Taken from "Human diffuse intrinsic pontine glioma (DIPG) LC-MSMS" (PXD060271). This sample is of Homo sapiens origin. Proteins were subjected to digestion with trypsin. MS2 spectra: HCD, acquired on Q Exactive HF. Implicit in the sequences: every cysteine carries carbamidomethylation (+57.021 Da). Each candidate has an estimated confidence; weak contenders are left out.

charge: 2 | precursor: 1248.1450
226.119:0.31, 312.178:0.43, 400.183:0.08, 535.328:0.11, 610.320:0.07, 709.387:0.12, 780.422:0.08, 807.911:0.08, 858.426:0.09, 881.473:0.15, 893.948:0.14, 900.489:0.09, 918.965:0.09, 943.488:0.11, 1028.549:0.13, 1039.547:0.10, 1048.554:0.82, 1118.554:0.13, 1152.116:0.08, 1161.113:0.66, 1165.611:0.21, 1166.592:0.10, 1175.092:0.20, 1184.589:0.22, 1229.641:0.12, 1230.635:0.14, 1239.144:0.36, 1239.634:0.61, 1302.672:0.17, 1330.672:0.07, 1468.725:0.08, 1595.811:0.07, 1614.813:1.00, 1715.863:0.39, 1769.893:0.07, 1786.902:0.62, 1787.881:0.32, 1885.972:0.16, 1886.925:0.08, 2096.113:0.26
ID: SSPQPLVATPSQHHQQQQQQIK
ID confidence: 0.99
PTMs: none | Molecular formula: C106H171N35O35 | Mass error: +3.1 ppm | Explained intensity: 84% | Cleavages seen: 12 of 21 | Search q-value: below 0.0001 | Species: Homo sapiens | Neutral mass: 2494.275 Da | Stretches of unproven order: P3-Q4, P5-L6, P10-Q12
Explained peaks: {"y7": 900.489, "y8": 1028.549, "y9": 1165.611, "y10": 1302.672, "y13": 1614.813, "y13^2+": 807.911, "y14": 1715.863, "y14^2+": 858.426, "y15": 1786.902, "y15^2+": 893.948, "y16": 1885.972, "y16^2+": 943.488, "y18": 2096.113, "y18^2+": 1048.554, "y20^2+": 1161.113, "b4": 400.183, "b6": 610.320, "b7": 709.387, "b8": 780.422, "b9": 881.473, "b13": 1330.672, "b15": 1595.811, "b20^2+": 1118.554, "b21^2+": 1175.092, "y15-NH3": 1769.893, "y18-H2O^2+": 1039.547, "y20-H2O^2+": 1152.116, "b21-NH3^2+": 1166.592, "prec-H2O^2+": 1239.144, "prec-NH3^2+": 1239.634, "int. PQ": 226.119, "int. PQPLV": 535.328}